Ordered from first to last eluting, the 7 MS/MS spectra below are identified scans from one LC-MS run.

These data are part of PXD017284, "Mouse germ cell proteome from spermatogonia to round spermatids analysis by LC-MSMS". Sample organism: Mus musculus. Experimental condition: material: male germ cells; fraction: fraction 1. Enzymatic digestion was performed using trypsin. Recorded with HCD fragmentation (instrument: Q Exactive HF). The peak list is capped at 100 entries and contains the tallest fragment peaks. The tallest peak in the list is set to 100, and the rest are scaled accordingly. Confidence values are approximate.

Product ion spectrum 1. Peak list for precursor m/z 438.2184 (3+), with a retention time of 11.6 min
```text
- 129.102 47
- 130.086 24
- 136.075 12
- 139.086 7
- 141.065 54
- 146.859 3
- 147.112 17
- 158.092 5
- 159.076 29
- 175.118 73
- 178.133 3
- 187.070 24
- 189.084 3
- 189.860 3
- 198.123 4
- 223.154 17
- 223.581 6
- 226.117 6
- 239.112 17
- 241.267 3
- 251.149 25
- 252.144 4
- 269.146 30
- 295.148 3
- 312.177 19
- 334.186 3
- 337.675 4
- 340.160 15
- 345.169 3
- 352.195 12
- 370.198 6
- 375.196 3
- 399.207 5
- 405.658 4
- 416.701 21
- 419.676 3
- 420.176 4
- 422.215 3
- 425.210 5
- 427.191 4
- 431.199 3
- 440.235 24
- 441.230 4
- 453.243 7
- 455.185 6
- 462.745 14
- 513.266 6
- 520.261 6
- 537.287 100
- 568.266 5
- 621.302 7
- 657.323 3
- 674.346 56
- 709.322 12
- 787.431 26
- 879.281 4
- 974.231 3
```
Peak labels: 158.092 (y1-NH3) | 159.076 (a2) | 175.118 (y1) | 187.070 (b2) | 198.123 (internal PQ-CO) | 223.154 (internal HL-CO) | 226.117 (internal PQ) | 239.112 (internal TH) | 251.149 (internal HL) | 269.146 (y4^2) | 295.148 (y2-NH3) | 312.177 (y2) | 334.186 (internal THL-H2O) | 337.675 (y5^2) | 340.160 (internal TTH) | 352.195 (internal THL) | 440.235 (y3) | 453.243 (internal TTHL) | 455.185 (internal DTTH) | 462.745 (y7^2) | 513.266 (y8^2) | 520.261 (y4-NH3) | 537.287 (y4) | 621.302 (y10^2) | 657.323 (y5-NH3) | 674.346 (y5) | 787.431 (y6)
Hits:
#1 ADTTHLHPQHR: firm
Mods: none; Calculated mass: 1311.6432 Da; From protein: Protein PAT1 homolog 1 (Patl1, Q3TC46); Position in protein: 352-362

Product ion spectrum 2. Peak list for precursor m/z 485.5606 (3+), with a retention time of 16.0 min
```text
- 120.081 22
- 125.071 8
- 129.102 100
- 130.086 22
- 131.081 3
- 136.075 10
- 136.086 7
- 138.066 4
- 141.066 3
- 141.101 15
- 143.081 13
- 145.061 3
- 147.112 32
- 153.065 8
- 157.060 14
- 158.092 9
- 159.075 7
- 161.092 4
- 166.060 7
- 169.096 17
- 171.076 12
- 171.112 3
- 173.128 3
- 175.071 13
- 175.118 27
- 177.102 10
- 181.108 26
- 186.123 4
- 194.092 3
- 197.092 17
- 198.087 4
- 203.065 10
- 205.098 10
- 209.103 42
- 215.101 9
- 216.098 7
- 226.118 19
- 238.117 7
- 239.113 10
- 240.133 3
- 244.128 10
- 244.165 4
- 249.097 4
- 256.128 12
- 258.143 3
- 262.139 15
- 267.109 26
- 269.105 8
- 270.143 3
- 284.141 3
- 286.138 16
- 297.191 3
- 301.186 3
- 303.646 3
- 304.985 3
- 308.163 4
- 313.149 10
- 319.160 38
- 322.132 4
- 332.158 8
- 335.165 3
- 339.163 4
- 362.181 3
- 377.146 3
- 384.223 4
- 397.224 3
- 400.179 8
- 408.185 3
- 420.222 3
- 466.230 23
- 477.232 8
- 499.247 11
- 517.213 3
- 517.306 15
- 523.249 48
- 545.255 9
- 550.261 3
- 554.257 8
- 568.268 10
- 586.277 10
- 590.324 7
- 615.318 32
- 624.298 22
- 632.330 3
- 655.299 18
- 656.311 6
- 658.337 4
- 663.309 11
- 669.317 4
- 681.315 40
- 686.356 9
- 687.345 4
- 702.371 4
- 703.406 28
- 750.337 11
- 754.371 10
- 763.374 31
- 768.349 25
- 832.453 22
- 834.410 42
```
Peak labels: 120.081 (imm. F) | 129.102 (y1-H2O) | 130.086 (y1-NH3) | 147.112 (y1) | 175.071 (a2) | 198.087 (internal GTG-H2O) | 203.065 (b2) | 216.098 (internal GTG) | 238.117 (internal PAS-H2O) | 244.128 (y2-H2O) | 256.128 (internal PAS) | 262.139 (y2) | 297.191 (internal KPA) | 303.646 (y6-H2O^2) | 313.149 (b3-H2O) | 319.160 (y3) | 332.158 (y7-H2O^2) | 335.165 (b7-H2O^2) | 377.146 (internal GFGD) | 384.223 (internal KPAS) | 466.230 (y4) | 499.247 (b5) | 523.249 (y5) | 554.257 (y12-NH3^2) | 568.268 (b6-H2O) | 586.277 (b6) | 624.298 (y6) | 663.309 (y7-H2O) | 669.317 (b7-H2O) | 681.315 (y7) | 750.337 (y8-H2O) | 768.349 (y8)
Hits:
#1 SDKPASTSGTGFGDK: firm
Mods: none; Calculated mass: 1453.6685 Da; From protein: Nuclear pore complex protein Nup153 (Nup153, E9Q3G8); Position in protein: 699-713

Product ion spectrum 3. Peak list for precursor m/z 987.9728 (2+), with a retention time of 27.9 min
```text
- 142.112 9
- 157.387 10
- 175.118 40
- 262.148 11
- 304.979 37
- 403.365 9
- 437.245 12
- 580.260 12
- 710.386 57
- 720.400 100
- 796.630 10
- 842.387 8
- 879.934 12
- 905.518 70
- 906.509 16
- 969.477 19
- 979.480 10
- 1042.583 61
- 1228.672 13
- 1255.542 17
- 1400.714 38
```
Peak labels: 175.118 (y1) | 437.245 (y3) | 720.400 (y6) | 879.934 (y17^2) | 905.518 (y8) | 1042.583 (y9) | 1228.672 (y11) | 1255.542 (b13) | 1400.714 (y13)
Hits:
#1 SEGDSVGDSVHGKPSVVYR: good
Mods: none; Calculated mass: 1973.9443 Da; From protein: Protein RER1 (Rer1, Q9CQU3); Position in protein: 2-20

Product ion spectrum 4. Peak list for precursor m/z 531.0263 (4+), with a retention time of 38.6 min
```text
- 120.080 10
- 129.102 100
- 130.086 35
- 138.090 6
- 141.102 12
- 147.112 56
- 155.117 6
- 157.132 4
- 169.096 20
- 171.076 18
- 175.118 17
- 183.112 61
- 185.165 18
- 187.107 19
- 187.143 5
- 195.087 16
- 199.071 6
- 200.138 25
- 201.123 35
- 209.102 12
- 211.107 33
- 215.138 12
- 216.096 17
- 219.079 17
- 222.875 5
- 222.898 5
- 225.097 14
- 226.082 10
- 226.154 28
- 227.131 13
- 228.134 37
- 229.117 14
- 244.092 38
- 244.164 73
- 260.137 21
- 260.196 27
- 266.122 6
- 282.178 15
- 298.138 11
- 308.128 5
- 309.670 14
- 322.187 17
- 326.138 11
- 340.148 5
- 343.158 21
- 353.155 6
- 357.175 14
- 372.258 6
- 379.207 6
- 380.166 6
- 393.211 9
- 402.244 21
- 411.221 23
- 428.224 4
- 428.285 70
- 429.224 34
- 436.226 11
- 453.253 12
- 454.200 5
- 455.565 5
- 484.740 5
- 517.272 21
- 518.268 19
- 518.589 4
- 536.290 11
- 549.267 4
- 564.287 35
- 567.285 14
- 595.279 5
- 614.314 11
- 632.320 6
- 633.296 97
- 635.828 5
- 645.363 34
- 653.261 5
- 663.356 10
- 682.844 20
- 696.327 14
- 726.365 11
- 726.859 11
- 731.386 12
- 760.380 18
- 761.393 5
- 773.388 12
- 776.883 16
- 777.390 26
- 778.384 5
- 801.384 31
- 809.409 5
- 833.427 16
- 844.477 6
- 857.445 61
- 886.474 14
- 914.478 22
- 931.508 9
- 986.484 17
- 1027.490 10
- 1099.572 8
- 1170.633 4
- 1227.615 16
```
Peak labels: 175.118 (y1) | 200.138 (a2) | 211.107 (b2-NH3) | 228.134 (b2) | 266.122 (internal HGA) | 340.148 (b3-NH3) | 343.158 (internal NEV) | 353.155 (internal SHGA) | 357.175 (b3) | 379.207 (internal HGAI) | 402.244 (y3) | 411.221 (internal AIEP) | 429.224 (y7^2) | 455.565 (y12^3) | 484.740 (y8-H2O^2) | 517.272 (y4) | 518.268 (y14^3) | 614.314 (y11^2) | 645.363 (y5) | 682.844 (y12^2) | 726.365 (y13^2) | 760.380 (y6) | 776.883 (y14^2) | 777.390 (y14^2 M+1) | 833.427 (y15^2) | 857.445 (y7) | 986.484 (y8) | 1099.572 (y9) | 1227.615 (y11)
Hits:
#1 LNEVITSHGAIEPDKDNIR: firm
Mods: none; Calculated mass: 2120.0862 Da; From protein: Glycylpeptide N-tetradecanoyltransferase 2 (Nmt2, O70311); Position in protein: 161-179

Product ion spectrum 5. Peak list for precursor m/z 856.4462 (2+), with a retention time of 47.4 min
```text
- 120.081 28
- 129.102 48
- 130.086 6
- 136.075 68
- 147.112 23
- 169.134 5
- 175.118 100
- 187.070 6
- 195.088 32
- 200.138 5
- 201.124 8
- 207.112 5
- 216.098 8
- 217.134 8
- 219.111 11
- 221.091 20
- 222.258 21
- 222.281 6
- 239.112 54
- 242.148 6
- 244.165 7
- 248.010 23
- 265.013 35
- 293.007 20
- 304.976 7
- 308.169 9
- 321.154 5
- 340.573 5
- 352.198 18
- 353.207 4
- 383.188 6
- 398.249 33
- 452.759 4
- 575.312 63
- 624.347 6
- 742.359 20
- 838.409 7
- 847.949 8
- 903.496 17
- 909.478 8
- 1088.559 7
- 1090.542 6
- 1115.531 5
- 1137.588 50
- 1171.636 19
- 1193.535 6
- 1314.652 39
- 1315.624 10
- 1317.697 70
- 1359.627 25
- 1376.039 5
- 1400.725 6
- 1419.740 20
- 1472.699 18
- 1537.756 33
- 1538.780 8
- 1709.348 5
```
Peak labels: 175.118 (y1) | 242.148 (b2) | 383.188 (internal PEGV) | 398.249 (b3) | 575.312 (y5) | 624.347 (b5) | 847.949 (parent-NH3^2) | 909.478 (b8) | 1088.559 (y10) | 1137.588 (b10) | 1314.652 (y12) | 1537.756 (b14)
Hits:
#1 LQRPEGVEIDATLDR: good
Mods: none; Calculated mass: 1710.8901 Da; From protein: PIN2/TERF1-interacting telomerase inhibitor 1 (Pinx1, Q9CZX5); Position in protein: 306-320

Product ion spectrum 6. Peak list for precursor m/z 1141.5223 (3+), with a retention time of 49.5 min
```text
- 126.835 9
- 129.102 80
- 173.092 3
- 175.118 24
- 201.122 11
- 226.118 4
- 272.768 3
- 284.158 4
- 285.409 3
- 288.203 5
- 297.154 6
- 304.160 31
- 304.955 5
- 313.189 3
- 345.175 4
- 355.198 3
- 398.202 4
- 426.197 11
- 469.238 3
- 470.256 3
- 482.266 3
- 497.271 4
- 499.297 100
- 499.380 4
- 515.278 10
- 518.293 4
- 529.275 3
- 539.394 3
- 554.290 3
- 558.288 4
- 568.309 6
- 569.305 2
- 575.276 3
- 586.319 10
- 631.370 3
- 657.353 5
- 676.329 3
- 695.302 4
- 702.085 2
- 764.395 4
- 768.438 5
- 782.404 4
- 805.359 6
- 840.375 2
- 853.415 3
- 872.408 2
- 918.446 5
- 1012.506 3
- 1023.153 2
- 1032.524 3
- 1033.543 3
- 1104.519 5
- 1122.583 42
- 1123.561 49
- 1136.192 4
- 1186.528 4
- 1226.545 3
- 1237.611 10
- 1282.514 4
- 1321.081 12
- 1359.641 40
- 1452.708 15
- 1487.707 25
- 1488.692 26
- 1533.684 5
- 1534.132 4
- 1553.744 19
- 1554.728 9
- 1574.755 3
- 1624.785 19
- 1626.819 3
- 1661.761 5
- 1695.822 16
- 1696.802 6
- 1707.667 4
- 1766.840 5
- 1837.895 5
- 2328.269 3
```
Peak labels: 175.118 (y1) | 201.122 (a2) | 226.118 (internal PGA) | 297.154 (internal PGAA) | 304.160 (y2) | 426.197 (internal PGAAE) | 575.276 (y5) | 676.329 (y6) | 764.395 (b8-H2O) | 782.404 (b8) | 805.359 (y7) | 872.408 (b19-H2O^2) | 918.446 (y8) | 1104.519 (y9) | 1186.528 (y23^2) | 1321.081 (y26^2) | 1359.641 (y12) | 1487.707 (y13) | 1533.684 (y31^2) | 1574.755 (y14) | 1661.761 (y15)
Hits:
#1 EVKPGAAEPGDSGPASSSHSSQPSAWIETGVDER: good
Mods: none; Calculated mass: 3421.5658 Da; From protein: 2',5'-phosphodiesterase 12 (Pde12, Q3TIU4); Position in protein: 199-232
Likely also present: VTTAAAAAATSQDPEQHLTELR [z=2] - 288.203 (y2) | 515.278 (b6) | 518.293 (y4) | 586.319 (b7) | 631.370 (y5) | 657.353 (b8) | 768.438 (y6) | 1122.583 (y9) | 1237.611 (y10) | 1452.708 (y12) | 1553.744 (y13) | 1624.785 (y14) | 1695.822 (y15) | 1837.895 (y17)

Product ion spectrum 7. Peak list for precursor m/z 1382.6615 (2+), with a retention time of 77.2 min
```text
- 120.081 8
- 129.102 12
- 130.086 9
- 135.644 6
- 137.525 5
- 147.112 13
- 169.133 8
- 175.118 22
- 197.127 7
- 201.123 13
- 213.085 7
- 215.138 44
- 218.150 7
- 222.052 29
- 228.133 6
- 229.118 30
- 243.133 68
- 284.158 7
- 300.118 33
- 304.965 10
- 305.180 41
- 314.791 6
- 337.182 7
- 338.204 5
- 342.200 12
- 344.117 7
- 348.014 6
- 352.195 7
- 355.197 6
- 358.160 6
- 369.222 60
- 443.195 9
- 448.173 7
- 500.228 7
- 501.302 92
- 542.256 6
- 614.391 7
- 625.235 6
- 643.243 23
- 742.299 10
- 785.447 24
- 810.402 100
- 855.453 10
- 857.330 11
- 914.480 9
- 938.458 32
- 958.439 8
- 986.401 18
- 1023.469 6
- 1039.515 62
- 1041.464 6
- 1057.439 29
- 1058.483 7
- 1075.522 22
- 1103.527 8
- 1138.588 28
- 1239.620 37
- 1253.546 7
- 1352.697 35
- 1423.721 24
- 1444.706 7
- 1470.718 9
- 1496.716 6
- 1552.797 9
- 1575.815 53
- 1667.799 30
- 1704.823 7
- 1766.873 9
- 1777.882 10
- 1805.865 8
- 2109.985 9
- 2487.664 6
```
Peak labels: 175.118 (y1) | 201.123 (internal TV) | 213.085 (internal PD) | 215.138 (a2) | 243.133 (b2) | 300.118 (internal PDS) | 338.204 (b3-H2O) | 352.195 (y3-NH3) | 369.222 (y3) | 810.402 (y7) | 938.458 (y8) | 1039.515 (y9) | 1138.588 (y10) | 1239.620 (y11) | 1352.697 (y12) | 1423.721 (y13) | 1552.797 (y14) | 1667.799 (y15) | 1766.873 (y16) | 2109.985 (y19)
Hits:
#1 EIIPDSPMDVDEALTVTQPESQPPR: firm
Mods: none; Calculated mass: 2763.3273 Da; From protein: Mediator of DNA damage checkpoint protein 1 (Mdc1, Q5PSV9); Position in protein: 456-480